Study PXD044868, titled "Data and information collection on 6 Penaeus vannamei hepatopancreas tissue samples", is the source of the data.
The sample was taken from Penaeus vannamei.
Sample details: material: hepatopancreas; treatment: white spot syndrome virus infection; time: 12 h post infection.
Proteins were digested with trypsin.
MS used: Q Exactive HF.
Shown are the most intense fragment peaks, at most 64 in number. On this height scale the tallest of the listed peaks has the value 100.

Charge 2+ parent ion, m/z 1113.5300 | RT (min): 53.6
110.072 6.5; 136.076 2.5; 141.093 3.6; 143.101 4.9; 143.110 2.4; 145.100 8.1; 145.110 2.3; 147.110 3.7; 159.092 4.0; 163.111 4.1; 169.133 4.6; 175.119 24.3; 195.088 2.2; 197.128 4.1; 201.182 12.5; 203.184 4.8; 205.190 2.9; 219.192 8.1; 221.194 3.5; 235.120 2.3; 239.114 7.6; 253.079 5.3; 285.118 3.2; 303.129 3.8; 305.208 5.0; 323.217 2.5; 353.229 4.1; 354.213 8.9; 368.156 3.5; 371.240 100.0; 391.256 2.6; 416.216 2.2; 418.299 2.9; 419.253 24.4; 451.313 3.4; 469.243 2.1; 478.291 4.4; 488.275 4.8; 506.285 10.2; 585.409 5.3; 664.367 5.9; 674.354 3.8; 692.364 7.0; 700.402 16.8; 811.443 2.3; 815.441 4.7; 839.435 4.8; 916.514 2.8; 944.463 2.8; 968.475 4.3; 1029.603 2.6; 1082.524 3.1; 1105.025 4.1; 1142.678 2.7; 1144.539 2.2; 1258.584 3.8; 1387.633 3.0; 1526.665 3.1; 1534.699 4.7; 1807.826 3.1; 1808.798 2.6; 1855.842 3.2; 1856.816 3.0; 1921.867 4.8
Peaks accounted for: y1 +R 175.119; y3 +PV 371.240; y6 +LTD 700.402; y7 +D 815.441; y8 +E 944.463; y10 +AE 1144.539; y11 +N 1258.584; y12 +E 1387.633; y13 +F 1534.699; y15 +SW 1807.826; b1 +[iTRAQ8plex]-N 419.253; b2 +S 506.285; b3 +W 692.364; b4 +F 839.435; b5 +E 968.475; b6 +N 1082.524; b10 1526.665; b13 +LTD 1855.842; y3-H2O 353.229; y3-NH3 354.213; y4-NH3 469.243; b2-H2O 488.275; b3-H2O 674.354; a1 391.256; a2 478.291; a3 664.367; a4 811.443; p-NH3^2 1105.025; internal-PV-CO 169.133; internal-PV 197.128; imm(W) 159.092
Peptide candidates:
  [iTRAQ8plex]-NSWFENAEEDLTDPVR - 0.99
Modifications: an iTRAQ 8-plex tag on the N-terminus
Elemental formula: C90[13C]7H144N25[15N]O34
Theoretical neutral mass: 2225.0543 Da
Error: -4.0 ppm
Share of listed intensity explained: 67%
Backbone bonds with an ion: 11 of 15
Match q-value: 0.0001
Species: Penaeus vannamei
Observed mass: 2225.045 Da
Peptide ends: one end was not made by the enzyme